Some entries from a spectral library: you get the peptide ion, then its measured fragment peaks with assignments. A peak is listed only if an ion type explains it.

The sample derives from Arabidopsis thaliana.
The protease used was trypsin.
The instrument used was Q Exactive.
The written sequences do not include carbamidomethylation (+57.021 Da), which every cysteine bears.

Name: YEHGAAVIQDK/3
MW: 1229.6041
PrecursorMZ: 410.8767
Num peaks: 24
129.103 85 y1-H2O
130.087 52 y1-NH3
136.076 87 Imm-Y
147.113 71 y1
195.089 15 internal HG
242.150 20 internal IQ
244.094 20 internal QD
249.099 14 internal EH-H2O
262.141 75 y2
266.127 26 internal HGA
267.110 15 internal EH
337.163 28 internal HGAA
372.190 72 y3-H2O
373.173 96 y3-NH3
390.199 39 y3
430.173 21 b3
487.196 15 b4
503.285 100 y4
530.237 18 a5
558.234 62 b5
601.271 29 a6
602.353 15 y5
629.270 97 b6
728.340 26 b7
How sure: secure, 99%